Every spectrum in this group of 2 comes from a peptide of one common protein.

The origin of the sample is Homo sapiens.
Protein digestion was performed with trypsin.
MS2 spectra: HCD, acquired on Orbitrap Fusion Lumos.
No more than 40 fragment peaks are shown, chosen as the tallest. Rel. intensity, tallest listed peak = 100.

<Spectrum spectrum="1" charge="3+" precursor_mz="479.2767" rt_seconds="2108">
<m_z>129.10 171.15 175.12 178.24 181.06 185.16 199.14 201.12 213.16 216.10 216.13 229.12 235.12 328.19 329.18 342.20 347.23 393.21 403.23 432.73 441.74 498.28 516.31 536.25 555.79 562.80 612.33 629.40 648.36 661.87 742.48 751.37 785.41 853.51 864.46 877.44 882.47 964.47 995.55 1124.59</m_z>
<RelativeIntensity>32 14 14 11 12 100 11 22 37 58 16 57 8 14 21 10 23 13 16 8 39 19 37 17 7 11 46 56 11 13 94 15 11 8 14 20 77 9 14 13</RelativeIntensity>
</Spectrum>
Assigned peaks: y3+ at 347.23 | y6+ at 648.36 | y7+ at 785.41 | y7++ at 393.21 | y8+ at 882.47 | y8++ at 441.74 | y9+ at 995.55 | y9++ at 498.28 | y10+ at 1124.59 | y10++ at 562.80 | y11++ at 612.33 | y12++ at 661.87 | b2+ at 213.16 | y8-H2O+ at 864.46 | y8-H2O++ at 432.73 | a2+ at 185.16 | internal VV-CO at 171.15 | internal VV at 199.14 | internal VE-CO at 201.12 | internal SK at 216.13 | internal VE at 229.12 | internal PH at 235.12 | internal VVE at 328.19 | internal VEL at 342.20 | internal PHSVN[Deamidated] at 536.25
Potential peptides: {"IVVELPHSVN[Deamidated]SKL": 0.95}

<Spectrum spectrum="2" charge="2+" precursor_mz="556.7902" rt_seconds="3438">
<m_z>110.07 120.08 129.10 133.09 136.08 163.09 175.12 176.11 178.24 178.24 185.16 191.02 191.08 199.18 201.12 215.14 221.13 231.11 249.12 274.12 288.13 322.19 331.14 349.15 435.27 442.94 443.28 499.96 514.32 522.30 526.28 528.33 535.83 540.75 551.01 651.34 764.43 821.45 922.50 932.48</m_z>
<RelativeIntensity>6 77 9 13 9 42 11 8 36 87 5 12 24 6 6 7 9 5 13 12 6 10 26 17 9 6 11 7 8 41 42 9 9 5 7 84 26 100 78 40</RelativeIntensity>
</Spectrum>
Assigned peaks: y1+ at 175.12 | y2+ at 322.19 | y3+ at 435.27 | y4+ at 522.30 | y5+ at 651.34 | y6+ at 764.43 | y7+ at 821.45 | y8+ at 922.50 | b1+ at 191.08 | b3+ at 349.15 | b2-H2O+ at 274.12 | b3-H2O+ at 331.14 | a1+ at 163.09 | internal SI at 201.12 | immonium F at 120.08
Potential peptides: {"[Carbamyl]-FTGLESIFR": 0.90}

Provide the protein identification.
Prostaglandin reductase 3 (PTGR3, Q8N4Q0).

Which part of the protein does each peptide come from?
FTGLESIFR (343-351), IVVELPHSVNSKL (365-377).

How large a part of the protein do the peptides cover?
22 of 377 residues covered (6%).